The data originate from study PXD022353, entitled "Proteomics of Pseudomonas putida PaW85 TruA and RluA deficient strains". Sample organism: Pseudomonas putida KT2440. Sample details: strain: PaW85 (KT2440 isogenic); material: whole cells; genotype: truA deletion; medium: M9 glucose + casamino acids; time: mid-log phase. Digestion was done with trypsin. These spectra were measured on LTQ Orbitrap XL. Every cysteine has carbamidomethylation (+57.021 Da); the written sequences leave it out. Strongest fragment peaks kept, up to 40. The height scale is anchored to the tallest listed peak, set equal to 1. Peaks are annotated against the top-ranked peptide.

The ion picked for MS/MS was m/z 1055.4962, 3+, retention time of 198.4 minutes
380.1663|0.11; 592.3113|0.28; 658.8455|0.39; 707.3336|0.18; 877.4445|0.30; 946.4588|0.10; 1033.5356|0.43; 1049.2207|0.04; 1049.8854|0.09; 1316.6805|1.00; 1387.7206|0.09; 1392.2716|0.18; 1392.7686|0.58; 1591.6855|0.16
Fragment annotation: 592.3113 [y6], 707.3336 [y7], 877.4445 [y9], 1033.5356 [y11], 1316.6805 [y14], 658.8455 [y14^2], 1387.7206 [y15], 946.4588 [b9], 1591.6855 [b15]
Best match: AGVEAQYNIDQGDTEWAPSVGVGLN(+0.98)FGGSPK - high, 90%
Modified residues: deamidation on N25 | Calculated monoisotopic mass: 3163.4734 Da | Matched intensity: 75% | Cleavages seen: 8 of 30 | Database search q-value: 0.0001 | Protein's organism: Pseudomonas putida | Precursor neutral mass: 3163.467 Da | Residues the ladder does not order: A1-I9, D10-E15, P18-V20, G21-V22, G23-L24, F26-K31